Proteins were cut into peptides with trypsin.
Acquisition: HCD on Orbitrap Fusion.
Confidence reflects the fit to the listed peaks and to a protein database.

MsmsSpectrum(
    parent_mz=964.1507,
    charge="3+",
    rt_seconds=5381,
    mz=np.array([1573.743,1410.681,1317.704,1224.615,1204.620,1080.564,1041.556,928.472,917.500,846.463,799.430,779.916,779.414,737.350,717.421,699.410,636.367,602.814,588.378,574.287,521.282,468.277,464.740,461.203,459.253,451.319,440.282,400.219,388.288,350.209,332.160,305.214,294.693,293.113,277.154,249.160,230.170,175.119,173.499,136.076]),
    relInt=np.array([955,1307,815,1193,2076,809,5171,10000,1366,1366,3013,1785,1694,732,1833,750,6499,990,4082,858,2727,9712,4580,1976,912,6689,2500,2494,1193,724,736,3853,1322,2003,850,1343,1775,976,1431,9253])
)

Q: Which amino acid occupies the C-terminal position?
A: Lysine, written K.

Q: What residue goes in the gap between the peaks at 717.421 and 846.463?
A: Delta = 129.042; match: glutamate (E) (residue mass 129.043).

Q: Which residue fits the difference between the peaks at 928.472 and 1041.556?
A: Observed 113.084, residue mass 113.084, matched to leucine or isoleucine (L/I).

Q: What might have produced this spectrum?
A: (tmtpro)-YPAYELYLYGEGSYAEEHK(tmtpro) (secure, 99%)

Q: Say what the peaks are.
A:
136.076 → immonium Y
249.160 → int. LY-28
277.154 → int. LY
293.113 → int. YE
294.693 → y2^2
305.214 → whole tag
332.160 → int. PAY
350.209 → y3-18^2
440.282 → a1
451.319 → y1
459.253 → y5^2
461.203 → int. PAYE
468.277 → b1
574.287 → int. PAYEL
588.378 → y2
636.367 → b3
699.410 → y3-18
717.421 → y3
737.350 → int. PAYELY
799.430 → b4
846.463 → y4
917.500 → y5
928.472 → b5
1041.556 → b6
1080.564 → y6
1204.620 → b7
1224.615 → y8
1317.704 → b8
1410.681 → y10
1573.743 → y11

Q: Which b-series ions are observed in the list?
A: b1, b3, b4, b5, b6, b7 and b8.

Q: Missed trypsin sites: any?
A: No missed cleavages.

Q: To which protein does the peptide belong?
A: GPI inositol-deacylase (Pgap1, Q765A7), residues 61 to 79.